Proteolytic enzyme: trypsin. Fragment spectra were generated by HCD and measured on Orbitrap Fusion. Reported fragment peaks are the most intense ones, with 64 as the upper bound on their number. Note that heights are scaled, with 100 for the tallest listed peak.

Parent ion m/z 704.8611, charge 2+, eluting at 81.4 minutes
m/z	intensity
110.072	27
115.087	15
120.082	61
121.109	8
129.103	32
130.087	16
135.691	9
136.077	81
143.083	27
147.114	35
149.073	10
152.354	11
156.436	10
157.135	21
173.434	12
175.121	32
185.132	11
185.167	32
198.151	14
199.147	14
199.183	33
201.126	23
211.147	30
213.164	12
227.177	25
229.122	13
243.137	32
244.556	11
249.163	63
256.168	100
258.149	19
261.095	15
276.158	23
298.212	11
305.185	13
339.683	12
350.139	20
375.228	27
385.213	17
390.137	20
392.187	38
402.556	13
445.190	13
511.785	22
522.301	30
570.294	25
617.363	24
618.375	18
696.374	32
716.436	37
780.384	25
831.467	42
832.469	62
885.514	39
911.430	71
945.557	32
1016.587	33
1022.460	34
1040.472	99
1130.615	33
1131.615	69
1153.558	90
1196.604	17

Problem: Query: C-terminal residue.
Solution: Residue: lysine (K).

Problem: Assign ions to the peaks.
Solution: y1 (147.114), y2 (276.158), y3 (375.228), y4 (522.301), y6 (780.384), y7 (911.430), y8 (1040.472), y9 (1153.558), b2 (143.083), b3 (256.168), y1-H2O (129.103), y1-NH3 (130.087), y2-H2O (258.149), y8-H2O (1022.460), a2 (115.087), internal-EME (390.137), F immonium (120.082)

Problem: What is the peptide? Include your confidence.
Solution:
1. AAILEMEEFVEK, 99%

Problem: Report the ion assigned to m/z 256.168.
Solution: m/z 256.168 = b3; the first 3 residues (AAI), charge 1+.

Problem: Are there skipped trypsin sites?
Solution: No.